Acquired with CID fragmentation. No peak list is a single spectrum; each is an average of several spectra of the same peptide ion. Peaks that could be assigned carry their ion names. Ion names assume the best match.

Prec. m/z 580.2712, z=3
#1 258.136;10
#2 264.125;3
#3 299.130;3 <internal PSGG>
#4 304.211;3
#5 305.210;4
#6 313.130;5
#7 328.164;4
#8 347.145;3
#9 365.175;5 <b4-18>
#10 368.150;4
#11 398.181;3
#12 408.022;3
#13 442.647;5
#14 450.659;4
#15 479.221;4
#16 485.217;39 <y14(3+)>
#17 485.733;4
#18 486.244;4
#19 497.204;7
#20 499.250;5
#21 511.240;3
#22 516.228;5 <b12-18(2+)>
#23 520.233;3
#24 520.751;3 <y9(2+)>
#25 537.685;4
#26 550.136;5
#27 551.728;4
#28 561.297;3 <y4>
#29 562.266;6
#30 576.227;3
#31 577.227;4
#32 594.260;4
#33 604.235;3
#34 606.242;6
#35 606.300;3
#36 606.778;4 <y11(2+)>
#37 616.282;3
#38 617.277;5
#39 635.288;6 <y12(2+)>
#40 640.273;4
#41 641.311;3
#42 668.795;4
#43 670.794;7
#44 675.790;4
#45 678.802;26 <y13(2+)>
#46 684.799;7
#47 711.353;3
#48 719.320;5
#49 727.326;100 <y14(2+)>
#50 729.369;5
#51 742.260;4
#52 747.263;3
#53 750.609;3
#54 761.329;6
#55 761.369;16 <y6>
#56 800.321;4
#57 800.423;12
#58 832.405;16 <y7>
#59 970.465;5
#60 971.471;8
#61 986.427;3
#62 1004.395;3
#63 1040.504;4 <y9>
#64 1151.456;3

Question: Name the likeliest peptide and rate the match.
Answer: {"DGLPSGGDAHAAEEEKR": 0.99}